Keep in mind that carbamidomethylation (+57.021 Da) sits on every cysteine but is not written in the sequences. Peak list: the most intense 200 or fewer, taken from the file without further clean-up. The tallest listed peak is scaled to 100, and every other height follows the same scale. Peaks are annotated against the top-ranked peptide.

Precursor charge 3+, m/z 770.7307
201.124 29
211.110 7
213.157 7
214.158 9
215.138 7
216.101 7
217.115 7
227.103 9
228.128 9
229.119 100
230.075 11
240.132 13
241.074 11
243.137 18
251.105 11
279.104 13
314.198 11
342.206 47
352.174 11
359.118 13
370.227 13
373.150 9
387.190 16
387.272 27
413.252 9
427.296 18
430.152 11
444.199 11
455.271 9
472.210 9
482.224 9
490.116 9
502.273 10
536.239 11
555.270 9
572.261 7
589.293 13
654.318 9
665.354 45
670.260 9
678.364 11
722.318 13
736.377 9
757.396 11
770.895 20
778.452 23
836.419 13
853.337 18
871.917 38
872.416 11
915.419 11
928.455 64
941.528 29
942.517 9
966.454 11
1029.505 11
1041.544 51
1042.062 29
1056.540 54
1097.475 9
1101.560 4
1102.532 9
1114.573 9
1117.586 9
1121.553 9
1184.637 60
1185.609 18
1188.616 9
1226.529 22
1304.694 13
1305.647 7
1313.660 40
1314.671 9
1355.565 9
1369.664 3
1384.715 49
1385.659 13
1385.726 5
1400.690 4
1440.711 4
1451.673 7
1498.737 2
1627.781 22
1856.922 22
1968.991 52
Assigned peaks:
m/z 387.272: y3 +VLR
m/z 665.354: y5 +YD
m/z 778.452: y6 +L
m/z 941.528: y7 +Y
m/z 1056.540: y8 +D
m/z 1184.637: y9 +K
m/z 1313.660: y10 +E
m/z 1384.715: y11 +A
m/z 757.396: y12(2+) +E
m/z 1627.781: y13 +N
m/z 871.917: y14(2+) +D
m/z 928.455: y15(2+) +I
m/z 1968.991: y16 +L
m/z 1041.544: y17(2+) +L
m/z 229.119: b2 +VE
m/z 342.206: b3 +L
m/z 1369.664: b12
m/z 243.137: y4-NH3(2+)
m/z 211.110: b2-H2O
m/z 201.124: a2
m/z 230.075: int DN
m/z 359.118: int DNE
m/z 536.239: int EKDY
m/z 872.416: y14(2+) isotope
m/z 1314.671: y10 isotope
m/z 1385.726: y11 isotope
Possible peptides:
- VELLIDNEAEKDYLYDVLR: 99%
Molecular formula: C104H164N24O35; Theoretical neutral mass: 2309.1791 Da; Precursor error: -3.8 ppm; Matched intensity: 57%; Neutral mass: 2309.170 Da

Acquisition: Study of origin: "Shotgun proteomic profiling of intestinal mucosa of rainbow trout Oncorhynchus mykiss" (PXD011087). The origin of the sample is Oncorhynchus mykiss. Sample details: material: posterior intestinal mucosa; treatment: Yersinia ruckeri biotype 1 (CSF007-82) bath exposure; time: 3 days post exposure; extract: FASP tryptic digest. Proteins were cut into peptides with trypsin. The spectra were recorded on TripleTOF 5600.